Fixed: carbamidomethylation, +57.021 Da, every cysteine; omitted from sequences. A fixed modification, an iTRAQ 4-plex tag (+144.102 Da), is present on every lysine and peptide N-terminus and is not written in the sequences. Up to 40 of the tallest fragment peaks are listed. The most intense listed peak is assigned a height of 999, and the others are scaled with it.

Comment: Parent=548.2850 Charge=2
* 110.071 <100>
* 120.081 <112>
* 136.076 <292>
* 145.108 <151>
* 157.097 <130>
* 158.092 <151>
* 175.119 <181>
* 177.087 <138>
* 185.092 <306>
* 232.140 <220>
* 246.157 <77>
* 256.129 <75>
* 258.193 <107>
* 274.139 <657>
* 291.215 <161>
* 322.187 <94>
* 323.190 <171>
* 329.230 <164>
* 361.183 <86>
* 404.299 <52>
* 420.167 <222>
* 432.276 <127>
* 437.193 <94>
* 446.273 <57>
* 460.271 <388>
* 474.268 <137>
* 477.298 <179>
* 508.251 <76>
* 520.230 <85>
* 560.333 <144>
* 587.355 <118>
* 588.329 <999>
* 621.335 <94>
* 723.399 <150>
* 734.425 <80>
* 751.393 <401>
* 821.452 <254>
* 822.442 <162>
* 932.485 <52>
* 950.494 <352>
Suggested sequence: LAMQYAPSA, probability 0.99
Chemical formula: C46[13C]3H78N11[15N]O14S
Calculated monoisotopic mass: 1094.5552 Da
Bond coverage: 7 of 8
Precursor neutral mass: 1094.555 Da
Stretches of unproven order: S8-A9
Fragment annotation: y2 at 177.087 | y3 at 274.139 | b1 at 258.193 | b2 at 329.230 | b3 at 460.271 | b4 at 588.329 | b5 at 751.393 | y3-H2O at 256.129 | a3 at 432.276 | a4 at 560.333 | a5 at 723.399 | internal-PS-CO at 157.097 | internal-PS at 185.092 | Imm-Y at 136.076 | intact tag at 145.108

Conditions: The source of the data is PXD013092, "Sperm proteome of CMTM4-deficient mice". organism=Mus musculus. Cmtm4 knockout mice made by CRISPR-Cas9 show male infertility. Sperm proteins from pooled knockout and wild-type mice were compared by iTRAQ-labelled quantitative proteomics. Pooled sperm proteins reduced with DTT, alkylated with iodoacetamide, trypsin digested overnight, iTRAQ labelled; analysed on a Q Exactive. Recorded for this sample: material: sperm; itraq mix: Cmtm4 knockout and wild type. Proteins were subjected to digestion with trypsin. Acquisition instrument: Q Exactive.